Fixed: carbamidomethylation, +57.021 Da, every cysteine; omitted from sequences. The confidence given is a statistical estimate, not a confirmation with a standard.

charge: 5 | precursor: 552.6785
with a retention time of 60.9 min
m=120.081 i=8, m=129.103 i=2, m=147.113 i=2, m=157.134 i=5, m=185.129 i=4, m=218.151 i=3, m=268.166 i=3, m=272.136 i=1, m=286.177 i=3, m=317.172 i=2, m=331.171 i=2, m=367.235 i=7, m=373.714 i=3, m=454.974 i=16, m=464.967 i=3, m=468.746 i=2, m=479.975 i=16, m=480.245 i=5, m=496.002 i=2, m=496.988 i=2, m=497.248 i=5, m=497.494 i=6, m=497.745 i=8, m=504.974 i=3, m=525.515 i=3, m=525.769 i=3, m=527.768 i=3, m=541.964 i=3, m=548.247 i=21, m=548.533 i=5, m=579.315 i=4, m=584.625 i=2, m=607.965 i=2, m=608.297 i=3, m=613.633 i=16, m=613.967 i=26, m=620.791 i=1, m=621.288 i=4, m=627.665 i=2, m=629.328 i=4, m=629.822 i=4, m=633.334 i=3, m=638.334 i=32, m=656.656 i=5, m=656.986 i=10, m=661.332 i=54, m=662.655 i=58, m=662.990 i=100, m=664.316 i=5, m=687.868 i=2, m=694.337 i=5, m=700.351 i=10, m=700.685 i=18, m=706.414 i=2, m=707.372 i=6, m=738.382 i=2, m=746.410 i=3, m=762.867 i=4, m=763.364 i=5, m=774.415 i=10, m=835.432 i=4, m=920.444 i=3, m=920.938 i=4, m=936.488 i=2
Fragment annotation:
120.081  F immonium
129.103  y1-H2O
147.113  y1
272.136  b2
331.171  b5(2+)
527.768  y9(2+)
548.247  b4
584.625  y15(3+)
613.633  y16(3+)
613.967  y16(3+) M+1
633.334  a5
661.332  b5
662.655  y17(3+)
662.990  y17(3+) M+1
694.337  y12(2+)
700.351  y18(3+)
700.685  y18(3+) M+1
746.410  y6
762.867  y13(2+)
763.364  y13(2+) M+1
774.415  b6
Rank 1: DRFELIFSNLHFADNGHLDQKDK - almost certain
Formula: C123H183N35O38; Monoisotopic mass: 2758.3463 Da; Precursor mass error: +3.5 ppm; Explained intensity: 63%; Bond coverage: 11 of 22; From protein: PiggyBac transposable element-derived protein 1 (PGBD1, Q96JS3); Residues: 496-518; Neutral mass: 2758.356 Da; Residues the ladder does not order: D1-R2, F3-E4, N9-L10, F12-D14, N15-H17, L18-D22

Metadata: In terms of species, the sample is from Homo sapiens. The peptides result from digestion with trypsin. Fragmentation was done with HCD.